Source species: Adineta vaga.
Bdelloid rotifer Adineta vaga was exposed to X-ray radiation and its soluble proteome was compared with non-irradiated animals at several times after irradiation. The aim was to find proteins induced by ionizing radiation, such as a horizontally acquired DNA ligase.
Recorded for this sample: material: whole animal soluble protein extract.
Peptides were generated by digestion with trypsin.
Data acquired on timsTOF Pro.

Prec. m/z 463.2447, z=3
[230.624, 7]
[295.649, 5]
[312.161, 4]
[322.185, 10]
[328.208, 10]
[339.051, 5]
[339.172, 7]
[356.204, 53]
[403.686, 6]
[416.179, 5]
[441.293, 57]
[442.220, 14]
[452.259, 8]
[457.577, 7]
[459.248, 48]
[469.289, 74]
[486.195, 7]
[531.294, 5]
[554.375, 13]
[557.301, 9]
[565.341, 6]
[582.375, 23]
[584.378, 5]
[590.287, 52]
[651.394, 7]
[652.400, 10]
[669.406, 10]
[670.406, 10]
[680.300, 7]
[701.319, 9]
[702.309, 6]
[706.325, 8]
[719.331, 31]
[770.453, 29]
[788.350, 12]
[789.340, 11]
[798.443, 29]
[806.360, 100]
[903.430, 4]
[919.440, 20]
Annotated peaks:
y2	322.19
y3	459.25
y4	590.29
y4 2+	295.65
y5	719.33
y6	806.36
y6 2+	403.69
y7	919.44
b3	356.20
b4	469.29
b5	582.38
b6	669.41
b7	798.44
y3-NH3	442.22
y5-H2O	701.32
y5-NH3	702.31
y6-H2O	788.35
y6-NH3	789.34
b3-NH3	339.17
b4-NH3	452.26
b5-NH3	565.34
b6-H2O	651.39
a3	328.21
a4	441.29
a5	554.38
a7	770.45
prec-NH3 3+	457.58
Suggested sequence: RAQILSEMHFR
Probability: 99%
Alternative assignments: -
Theoretical neutral mass: 1386.7190 Da | Precursor mass error: -4.9 ppm | Bonds covered: 7 of 10 | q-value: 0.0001 | Stretches of unproven order: R1-Q3, F10-R11